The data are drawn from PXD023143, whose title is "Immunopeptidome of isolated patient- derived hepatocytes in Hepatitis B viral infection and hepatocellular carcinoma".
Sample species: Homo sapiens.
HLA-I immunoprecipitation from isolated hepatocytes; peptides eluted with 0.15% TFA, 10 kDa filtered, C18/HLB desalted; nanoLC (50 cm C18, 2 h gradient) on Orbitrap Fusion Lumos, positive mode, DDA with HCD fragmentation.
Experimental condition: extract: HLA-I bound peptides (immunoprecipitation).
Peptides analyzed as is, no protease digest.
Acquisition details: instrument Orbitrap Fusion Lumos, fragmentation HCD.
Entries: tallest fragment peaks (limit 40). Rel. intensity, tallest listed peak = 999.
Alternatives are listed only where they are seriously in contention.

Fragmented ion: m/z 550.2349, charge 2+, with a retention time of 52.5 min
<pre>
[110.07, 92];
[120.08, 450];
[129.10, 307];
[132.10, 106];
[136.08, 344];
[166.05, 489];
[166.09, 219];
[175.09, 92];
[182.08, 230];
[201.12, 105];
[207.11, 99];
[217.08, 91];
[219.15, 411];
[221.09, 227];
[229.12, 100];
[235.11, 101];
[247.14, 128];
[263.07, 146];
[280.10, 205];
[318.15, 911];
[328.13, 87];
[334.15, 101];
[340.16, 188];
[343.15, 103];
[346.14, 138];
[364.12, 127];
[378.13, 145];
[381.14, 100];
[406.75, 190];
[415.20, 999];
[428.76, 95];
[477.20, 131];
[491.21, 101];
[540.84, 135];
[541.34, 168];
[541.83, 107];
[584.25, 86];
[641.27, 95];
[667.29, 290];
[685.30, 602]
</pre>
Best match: VFDDIETNM(ox) (prob. 0.99)
Modifications: oxidation on M9
Share of listed intensity explained: 28%
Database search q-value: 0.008
Stretches of unproven order: V1-F2, I5-E6
Assigned peaks:
| m/z | ion |
|---|---|
| 120.08 | F immonium |
| 166.05 | y1 |
| 219.15 | a2 |
| 247.14 | b2 |
| 263.07 | y2-NH3 |
| 280.10 | y2 |
| 364.12 | y3-NH3 |
| 378.13 | internal-FDD |
| 381.14 | y3 |
| 477.20 | b4 |
| 491.21 | internal-FDDI |